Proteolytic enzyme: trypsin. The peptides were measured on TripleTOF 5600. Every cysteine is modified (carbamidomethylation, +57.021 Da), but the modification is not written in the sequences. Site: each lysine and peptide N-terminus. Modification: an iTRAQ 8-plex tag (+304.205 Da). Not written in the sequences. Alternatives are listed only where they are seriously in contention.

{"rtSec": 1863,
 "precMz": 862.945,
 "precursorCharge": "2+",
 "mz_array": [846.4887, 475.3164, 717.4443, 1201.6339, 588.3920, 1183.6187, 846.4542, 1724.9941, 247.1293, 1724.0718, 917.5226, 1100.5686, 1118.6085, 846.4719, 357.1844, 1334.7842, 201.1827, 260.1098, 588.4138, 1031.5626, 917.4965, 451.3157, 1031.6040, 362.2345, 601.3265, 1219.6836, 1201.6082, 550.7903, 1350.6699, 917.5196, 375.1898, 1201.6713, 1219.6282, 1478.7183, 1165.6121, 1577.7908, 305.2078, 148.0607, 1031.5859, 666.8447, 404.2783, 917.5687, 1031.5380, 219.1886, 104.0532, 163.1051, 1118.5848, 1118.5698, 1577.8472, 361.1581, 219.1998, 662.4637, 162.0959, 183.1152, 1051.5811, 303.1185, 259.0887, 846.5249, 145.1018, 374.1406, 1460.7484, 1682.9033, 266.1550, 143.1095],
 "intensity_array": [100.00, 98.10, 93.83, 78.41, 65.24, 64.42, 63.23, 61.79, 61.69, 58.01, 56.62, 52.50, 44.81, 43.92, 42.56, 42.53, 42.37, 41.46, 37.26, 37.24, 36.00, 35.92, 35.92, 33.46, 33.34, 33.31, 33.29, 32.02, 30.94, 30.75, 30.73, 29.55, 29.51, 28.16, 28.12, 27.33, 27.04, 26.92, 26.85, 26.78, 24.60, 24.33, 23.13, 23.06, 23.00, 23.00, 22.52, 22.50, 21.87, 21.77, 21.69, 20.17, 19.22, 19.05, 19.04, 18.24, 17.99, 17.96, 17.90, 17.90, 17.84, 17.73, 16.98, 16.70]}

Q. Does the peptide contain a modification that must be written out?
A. None to report.

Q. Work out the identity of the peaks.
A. 104.0532 is Imm-M, 148.0607 is y1, 247.1293 is y2, 362.2345 is b1, 375.1898 is y3, 475.3164 is b2, 588.3920 is b3, 717.4443 is b4, 846.4887 is b5, 917.5226 is b6, 1031.5626 is b7, 1100.5686 is b8-H2O, 1118.6085 is b8, 1201.6339 is b9-H2O, 1219.6282 is b9, 1350.6699 is b10, 1460.7484 is b11-H2O, 1478.7183 is b11, 1577.7908 is b12

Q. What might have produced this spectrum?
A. GILEEANSTMQVE
Confidence in the match: 99%
Not ruled out: n/a

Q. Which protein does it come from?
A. Ribosomal RNA-processing protein 43 (Ahy_A06g026779, A0A445CLN9), residues 290 to 302.

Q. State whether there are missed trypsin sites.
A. Missed sites: 0.